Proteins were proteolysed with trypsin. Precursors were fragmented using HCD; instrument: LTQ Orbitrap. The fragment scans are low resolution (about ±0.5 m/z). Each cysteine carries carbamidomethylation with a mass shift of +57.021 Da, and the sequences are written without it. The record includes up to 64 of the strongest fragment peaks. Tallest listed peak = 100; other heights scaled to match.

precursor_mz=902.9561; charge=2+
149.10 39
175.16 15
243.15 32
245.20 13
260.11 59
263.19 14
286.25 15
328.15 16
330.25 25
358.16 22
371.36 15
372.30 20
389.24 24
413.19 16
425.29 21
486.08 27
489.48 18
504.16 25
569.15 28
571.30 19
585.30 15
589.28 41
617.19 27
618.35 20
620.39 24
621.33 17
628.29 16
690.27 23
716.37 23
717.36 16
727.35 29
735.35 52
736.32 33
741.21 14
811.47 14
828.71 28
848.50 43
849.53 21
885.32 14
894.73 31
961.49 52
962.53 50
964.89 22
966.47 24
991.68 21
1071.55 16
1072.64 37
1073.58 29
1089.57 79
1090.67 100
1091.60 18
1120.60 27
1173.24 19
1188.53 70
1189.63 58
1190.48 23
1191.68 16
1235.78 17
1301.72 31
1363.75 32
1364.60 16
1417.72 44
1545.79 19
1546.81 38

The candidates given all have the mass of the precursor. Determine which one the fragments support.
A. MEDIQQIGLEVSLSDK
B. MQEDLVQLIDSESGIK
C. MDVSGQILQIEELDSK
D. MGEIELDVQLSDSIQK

Answer: B
Matched b and y ions by option: 3 for A, 13 for B, 2 for C and 1 for D.

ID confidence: 0.99
Fragment annotation:
b2-17 or y2-17 243.15
b2 or y2 260.11
b3 389.24
b4-18 486.08
b4 504.16
a5 589.28
b5 617.19
y6 620.39
b6 716.37
y7 735.35
y8 848.50
y8 iso1 849.53
y9 961.49
y10-18 1071.55
y10 1089.57
y11 1188.53
y11 iso1 1189.63
y12 1301.72
y14 1545.79